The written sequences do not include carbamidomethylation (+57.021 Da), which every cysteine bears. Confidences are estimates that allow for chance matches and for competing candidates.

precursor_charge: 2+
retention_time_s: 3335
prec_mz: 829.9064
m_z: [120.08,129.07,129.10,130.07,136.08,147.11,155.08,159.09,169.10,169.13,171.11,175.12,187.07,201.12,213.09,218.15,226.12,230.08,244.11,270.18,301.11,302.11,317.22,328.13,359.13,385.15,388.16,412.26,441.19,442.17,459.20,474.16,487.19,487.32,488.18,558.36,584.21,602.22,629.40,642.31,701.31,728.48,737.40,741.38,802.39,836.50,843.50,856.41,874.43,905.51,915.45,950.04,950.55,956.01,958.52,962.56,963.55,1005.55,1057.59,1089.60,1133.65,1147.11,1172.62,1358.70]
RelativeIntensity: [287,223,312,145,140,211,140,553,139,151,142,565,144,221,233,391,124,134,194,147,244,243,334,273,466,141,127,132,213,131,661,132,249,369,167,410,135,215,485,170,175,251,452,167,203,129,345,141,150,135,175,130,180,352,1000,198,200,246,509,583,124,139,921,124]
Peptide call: AGDGWDVDDVAAGLVAK (99%)
Formula: C72H111N19O26; Calculated mass: 1657.7948 Da; Share of listed intensity explained: 55%; Organism: Frankia alni; Measured neutral mass: 1657.798 Da
What each peak is: {"y1": 147.11, "y2": 218.15, "y3": 317.22, "y5": 487.32, "y6": 558.36, "y7": 629.40, "y9": 843.50, "y10": 958.52, "y11": 1057.59, "y12": 1172.62, "y13": 1358.70, "b2": 129.07, "b4": 301.11, "b5": 487.19, "b6": 602.22, "y1-H2O": 129.10, "y2-NH3": 201.12, "b6-H2O": 584.21, "a5": 459.20, "int. VA": 171.11, "int. GDG": 230.08, "int. GW": 244.11, "int. GLV": 270.18, "int. WD": 302.11, "int. DGW": 359.13, "int. DGWD": 474.16, "imm W": 159.09}

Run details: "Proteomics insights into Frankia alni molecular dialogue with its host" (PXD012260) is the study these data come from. Taxon: Frankia alni ACN14a. Proteins were cut into peptides with trypsin. Measured on Q Exactive.